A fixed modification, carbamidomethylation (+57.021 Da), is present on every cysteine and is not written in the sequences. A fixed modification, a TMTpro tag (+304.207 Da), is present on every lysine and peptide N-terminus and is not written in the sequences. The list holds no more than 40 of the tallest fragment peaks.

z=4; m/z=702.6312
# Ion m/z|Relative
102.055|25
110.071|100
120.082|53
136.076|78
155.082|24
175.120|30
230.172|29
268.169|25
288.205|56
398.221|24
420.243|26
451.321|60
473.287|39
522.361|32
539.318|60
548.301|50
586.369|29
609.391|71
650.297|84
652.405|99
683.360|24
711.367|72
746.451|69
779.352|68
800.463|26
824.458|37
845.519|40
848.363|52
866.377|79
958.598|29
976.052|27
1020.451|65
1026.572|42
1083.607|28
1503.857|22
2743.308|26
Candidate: DDDESPGLYGFLHVIVHSAK
Confidence: very high, 99%
Mods: only the fixed ones | Precursor mass error: +6.1 ppm | Share of listed intensity explained: 55% | Cleavages seen: 10 of 19 | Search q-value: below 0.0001 | Source protein: Active breakpoint cluster region-related protein (Abr, Q5SSL4) | Organism: Mus musculus | Order not fixed by the main ion series: E4-S5, P6-G7, L8-V14
Peak annotations: 110.071 = Imm-H, 650.297 = b3+, 866.377 = b5+, 136.076 = Imm-Y, 609.391 = y3+, 746.451 = y4+, 1020.451 = b7+, 451.321 = y1+, 120.082 = Imm-F, 848.363 = b5-H2O+, 845.519 = y5+, 522.361 = y2+, 958.598 = y6+, 420.243 = b1+, 268.169 = PGL internal, 102.055 = Imm-E, 155.082 = PG internal, 398.221 = FLH internal

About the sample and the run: The biological source of the sample is Mus musculus. The sample: material: medial prefrontal cortex. Cleavage enzyme: trypsin. Mass spectrometer used: Orbitrap Fusion Lumos.